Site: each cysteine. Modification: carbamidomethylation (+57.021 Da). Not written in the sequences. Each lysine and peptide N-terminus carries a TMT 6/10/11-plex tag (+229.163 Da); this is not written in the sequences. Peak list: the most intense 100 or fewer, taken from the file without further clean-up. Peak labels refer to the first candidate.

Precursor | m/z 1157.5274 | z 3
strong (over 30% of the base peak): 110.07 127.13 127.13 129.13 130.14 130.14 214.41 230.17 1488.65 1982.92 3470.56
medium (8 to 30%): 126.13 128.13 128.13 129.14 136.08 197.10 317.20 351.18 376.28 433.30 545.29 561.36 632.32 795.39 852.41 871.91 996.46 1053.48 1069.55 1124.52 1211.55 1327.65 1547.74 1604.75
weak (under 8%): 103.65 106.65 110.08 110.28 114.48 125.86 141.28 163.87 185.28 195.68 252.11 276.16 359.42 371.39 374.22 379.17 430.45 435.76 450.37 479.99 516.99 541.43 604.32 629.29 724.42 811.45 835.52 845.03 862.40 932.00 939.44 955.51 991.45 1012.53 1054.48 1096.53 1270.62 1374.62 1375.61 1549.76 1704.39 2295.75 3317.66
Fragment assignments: 1982.92 -> y20, 127.13 -> reporter, 3470.56 -> p, 129.13 -> reporter, 230.17 -> whole tag, 127.13 -> reporter, 1488.65 -> b14, 110.07 -> immonium H, 130.14 -> reporter, 130.14 -> reporter, 128.13 -> reporter, 128.13 -> reporter, 126.13 -> reporter, 129.14 -> reporter, 1604.75 -> y16, 433.30 -> y2, 561.36 -> y3, 136.08 -> immonium Y, 795.39 -> b6, 852.41 -> b7, 1069.55 -> y9, 1124.52 -> b11, 632.32 -> b5, 1053.48 -> b10, 1211.55 -> b12, 376.28 -> y1, 545.29 -> b4, 996.46 -> b9, 1547.74 -> y15, 1327.65 -> y13, 317.20 -> b1, 379.17 -> internal-PGSH, 252.11 -> internal-HGG, 724.42 -> y4, 811.45 -> y5, 862.40 -> y17-H2O(2+), 939.44 -> b8, 1270.62 -> y12, 1096.53 -> a11, 1374.62 -> b13, 604.32 -> a5, 955.51 -> y7, 1012.53 -> y8, 374.22 -> b2
Peptide call: SGGNSYGSGGASYNPGSHGGYGGGSGGGSSYQGK - 99%
Precursor error: +1.2 ppm; Bonds covered: 25 of 33; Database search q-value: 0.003; Observed mass: 3469.560 Da

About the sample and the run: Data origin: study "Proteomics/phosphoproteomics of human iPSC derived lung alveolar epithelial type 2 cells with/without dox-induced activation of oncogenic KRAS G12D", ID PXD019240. Species of origin: Homo sapiens. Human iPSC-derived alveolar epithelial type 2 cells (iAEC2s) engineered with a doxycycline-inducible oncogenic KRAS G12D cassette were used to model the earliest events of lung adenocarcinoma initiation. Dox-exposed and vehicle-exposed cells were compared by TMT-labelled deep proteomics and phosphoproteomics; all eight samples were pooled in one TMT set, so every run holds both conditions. The sample: strain: iPSC line with NKX2-1 GFP and SFTPC tdTomato reporters; material: iPSC-derived alveolar epithelial type 2 cells; genotype: doxycycline-inducible KRAS G12D in AAVS1; extract: whole proteome; tmt mix: doxycycline vs vehicle. The digesting enzyme was trypsin. Instrument used: Q Exactive HF-X. The software merged each recognised isotope cluster into one peak at charge 1.